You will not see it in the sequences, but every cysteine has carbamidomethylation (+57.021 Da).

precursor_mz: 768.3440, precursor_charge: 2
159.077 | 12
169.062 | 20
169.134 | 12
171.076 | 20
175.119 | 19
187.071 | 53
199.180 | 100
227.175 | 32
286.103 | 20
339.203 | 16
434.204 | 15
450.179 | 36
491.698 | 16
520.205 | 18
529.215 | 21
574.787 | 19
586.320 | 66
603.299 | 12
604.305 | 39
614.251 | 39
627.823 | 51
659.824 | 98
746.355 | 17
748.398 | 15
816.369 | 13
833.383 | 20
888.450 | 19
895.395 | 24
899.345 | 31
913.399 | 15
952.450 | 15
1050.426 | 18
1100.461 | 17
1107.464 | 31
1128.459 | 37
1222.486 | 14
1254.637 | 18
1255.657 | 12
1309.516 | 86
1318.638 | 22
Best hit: IISDGGCSCPGDVAK
Match confidence: firm
Not ruled out: none
Calculated monoisotopic mass: 1534.6756 Da | Error: -1.4 ppm | Cleavages seen: 7 of 14 | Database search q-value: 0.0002 | Measured neutral mass: 1534.673 Da | Specificity: one end was not made by the enzyme | Order not shown by the fragments: G6-C7, P10-K15
Peaks accounted for: 199.18 (a2); 227.18 (b2); 586.32 (y6); 746.36 (y7); 833.38 (y8); 1050.43 (y10); 1107.46 (y11); 1222.49 (y12); 1309.52 (y13)

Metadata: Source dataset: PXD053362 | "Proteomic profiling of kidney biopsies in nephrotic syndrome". Biological source: Homo sapiens. Conditions of this sample: material: laser-microdissected kidney biopsy tissue (FFPE); clinical group: idiopathic nephrotic syndrome. Digestion protease: trypsin. Peptides were fragmented with HCD and the spectra were recorded on Orbitrap Exploris 480.